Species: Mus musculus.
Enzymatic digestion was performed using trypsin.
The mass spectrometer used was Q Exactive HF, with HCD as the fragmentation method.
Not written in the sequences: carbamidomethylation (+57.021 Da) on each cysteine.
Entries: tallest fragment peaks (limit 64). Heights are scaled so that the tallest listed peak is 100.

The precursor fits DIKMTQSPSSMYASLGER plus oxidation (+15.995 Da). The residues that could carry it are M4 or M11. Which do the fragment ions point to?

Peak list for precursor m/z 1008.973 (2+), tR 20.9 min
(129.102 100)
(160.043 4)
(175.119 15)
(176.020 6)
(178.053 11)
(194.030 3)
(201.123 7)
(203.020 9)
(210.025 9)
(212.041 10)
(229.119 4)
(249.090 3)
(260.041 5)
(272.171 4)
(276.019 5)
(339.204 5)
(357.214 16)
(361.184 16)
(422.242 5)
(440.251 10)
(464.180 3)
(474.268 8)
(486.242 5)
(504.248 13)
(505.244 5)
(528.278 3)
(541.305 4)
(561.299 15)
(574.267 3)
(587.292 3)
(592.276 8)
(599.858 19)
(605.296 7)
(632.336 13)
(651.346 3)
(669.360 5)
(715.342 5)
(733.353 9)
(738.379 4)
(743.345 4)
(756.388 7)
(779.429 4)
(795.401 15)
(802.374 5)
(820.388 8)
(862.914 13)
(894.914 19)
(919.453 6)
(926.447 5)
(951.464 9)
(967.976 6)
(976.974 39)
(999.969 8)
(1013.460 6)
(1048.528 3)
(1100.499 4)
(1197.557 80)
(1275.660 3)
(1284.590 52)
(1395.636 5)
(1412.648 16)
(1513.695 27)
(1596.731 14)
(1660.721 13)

So it is M4: DIKM[Oxidation]TQSPSSMYASLGER. Looking at y11 at 1197.557, y12 at 1284.590 and y14 at 1513.695, the match is with M4, not with M11.

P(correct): 99%
Explained peaks:
ion	m/z
y1	175.119
y3	361.184
y4	474.268
y5	561.299
y6	632.336
y7	795.401
y8	926.447
y10	1100.499
y11	1197.557
y12	1284.590
y13	1412.648
y14	1513.695
y15	1660.721
y16^2	894.914
y17^2	951.464
b2	229.119
b3	357.214
b4	504.248
b5	605.296
b6	733.353
b7	820.388
y15-CH4SO	1596.731
y16-CH4SO^2	862.914
b3-H2O	339.204
b4-CH4SO	440.251
b4-H2O	486.242
b6-CH4SO	669.360
b6-H2O	715.342
b7-CH4SO	756.388
b7-H2O	802.374
a2	201.123
p-CH4SO^2	976.974
p-H2O^2	999.969
internal M[Oxidation]T	249.090
internal M[Oxidation]TQS	464.180
internal KM[Oxidation]TQ	505.244